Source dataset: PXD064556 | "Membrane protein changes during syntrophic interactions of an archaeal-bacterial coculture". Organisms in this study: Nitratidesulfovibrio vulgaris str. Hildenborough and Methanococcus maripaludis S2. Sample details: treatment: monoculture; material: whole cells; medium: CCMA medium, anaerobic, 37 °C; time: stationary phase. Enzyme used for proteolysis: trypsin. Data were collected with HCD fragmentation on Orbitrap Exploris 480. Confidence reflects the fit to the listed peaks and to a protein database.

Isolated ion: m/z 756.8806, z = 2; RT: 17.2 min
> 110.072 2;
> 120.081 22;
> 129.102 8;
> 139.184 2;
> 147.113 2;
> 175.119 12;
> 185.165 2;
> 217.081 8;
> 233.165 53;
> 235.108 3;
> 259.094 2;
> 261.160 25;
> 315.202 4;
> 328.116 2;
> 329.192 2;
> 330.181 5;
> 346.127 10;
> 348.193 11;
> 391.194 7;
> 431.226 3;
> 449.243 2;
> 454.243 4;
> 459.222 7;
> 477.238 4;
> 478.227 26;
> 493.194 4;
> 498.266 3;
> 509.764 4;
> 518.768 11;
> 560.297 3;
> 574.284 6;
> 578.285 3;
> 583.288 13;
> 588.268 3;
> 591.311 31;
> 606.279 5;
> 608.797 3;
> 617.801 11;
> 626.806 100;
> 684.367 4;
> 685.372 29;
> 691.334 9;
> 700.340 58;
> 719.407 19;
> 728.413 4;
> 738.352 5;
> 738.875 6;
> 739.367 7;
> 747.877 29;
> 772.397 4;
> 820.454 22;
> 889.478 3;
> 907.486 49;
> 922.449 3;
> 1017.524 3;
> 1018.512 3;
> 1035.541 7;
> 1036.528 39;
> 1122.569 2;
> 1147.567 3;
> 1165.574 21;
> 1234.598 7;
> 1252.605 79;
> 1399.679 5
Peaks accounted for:
- imm(F), 120.081
- y1, 175.119
- SE internal, 217.081
- a2, 233.165
- FS internal, 235.108
- EE internal, 259.094
- b2, 261.160
- SEE-H2O internal, 328.116
- b3-H2O, 330.181
- SEE internal, 346.127
- b3, 348.193
- y3, 391.194
- a4, 449.243
- y8^2+, 454.243
- b4-H2O, 459.222
- b4, 477.238
- y4, 478.227
- FSEE internal, 493.194
- b9-NH3^2+, 509.764
- y9^2+, 518.768
- y5-NH3, 574.284
- a5, 578.285
- y10^2+, 583.288
- b5-H2O, 588.268
- y5, 591.311
- b5, 606.279
- y11-H2O^2+, 617.801
- y11^2+, 626.806
- y12-H2O^2+, 691.334
- y12^2+, 700.340
- y6, 719.407
- prec-H2O^2+, 747.877
- y7, 820.454
- y8-H2O, 889.478
- y8, 907.486
- b8, 922.449
- b9-H2O, 1017.524
- b9-NH3, 1018.512
- b9, 1035.541
- y9, 1036.528
- b10, 1122.569
- y10-H2O, 1147.567
- y10, 1165.574
- y11-H2O, 1234.598
- y11, 1252.605
- y12, 1399.679
Top candidate: LFSEESTKLSSER
Probability: 99%
PTMs: none
Chemical formula: C64H105N17O25
Precursor mass error: -0.1 ppm
Intensity explained: 89%
Bond coverage: 11 of 12
Protein match: Signal recognition particle receptor FtsY (ftsY, Q6LZE6)
Residues: 369-381
Protein's organism: Methanococcus maripaludis
Residues whose order the peaks leave open: S11-E12